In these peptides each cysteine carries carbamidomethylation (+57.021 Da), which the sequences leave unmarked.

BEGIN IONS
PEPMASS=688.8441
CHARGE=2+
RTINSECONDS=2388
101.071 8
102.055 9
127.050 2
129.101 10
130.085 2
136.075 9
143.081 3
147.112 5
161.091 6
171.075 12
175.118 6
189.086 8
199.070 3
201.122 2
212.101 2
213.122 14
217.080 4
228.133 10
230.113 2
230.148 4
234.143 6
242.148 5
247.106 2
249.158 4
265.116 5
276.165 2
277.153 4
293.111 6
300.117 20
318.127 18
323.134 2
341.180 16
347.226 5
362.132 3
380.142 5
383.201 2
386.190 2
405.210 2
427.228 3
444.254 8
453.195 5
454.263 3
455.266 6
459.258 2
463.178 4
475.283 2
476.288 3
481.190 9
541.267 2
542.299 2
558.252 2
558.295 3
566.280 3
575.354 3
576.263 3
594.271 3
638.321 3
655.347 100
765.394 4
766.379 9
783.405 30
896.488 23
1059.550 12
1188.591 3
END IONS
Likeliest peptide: TSEYLQPNPATR [confident]
Formula: C59H93N17O21; Calculated mass: 1375.6732 Da; Precursor neutral mass: 1375.674 Da; Order not shown by the fragments: P9-A10
Annotated peaks:
ion	m/z
y1	175.118
y2	276.165
y4	444.254
y5	558.295
y6	655.347
y7	783.405
y8	896.488
y9	1059.550
y10	1188.591
y11++	638.321
b2	189.086
b3	318.127
b4	481.190
b5	594.271
y4-NH3	427.228
y5-NH3	541.267
y7-H2O	765.394
y7-NH3	766.379
y7-H2O++	383.201
b2-H2O	171.075
b3-H2O	300.117
b4-H2O	463.178
b5-H2O	576.263
a2	161.091
a4	453.195
a5	566.280
internal-SE-H2O	199.070
internal-PN	212.101
internal-SE	217.080
internal-LQ	242.148
internal-YL-CO	249.158
internal-EY-CO	265.116
internal-YL	277.153
internal-EY	293.111
internal-SEY-H2O	362.132
internal-SEY	380.142
internal-YLQ	405.210
immonium Q	101.071
immonium E	102.055
immonium Y	136.075

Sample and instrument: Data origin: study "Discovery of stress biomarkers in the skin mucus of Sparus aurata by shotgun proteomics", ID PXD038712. Sample from Sparus aurata. Experimental condition: material: skin mucus; treatment: hypoxia. Proteolytic enzyme: trypsin. Run on Q Exactive.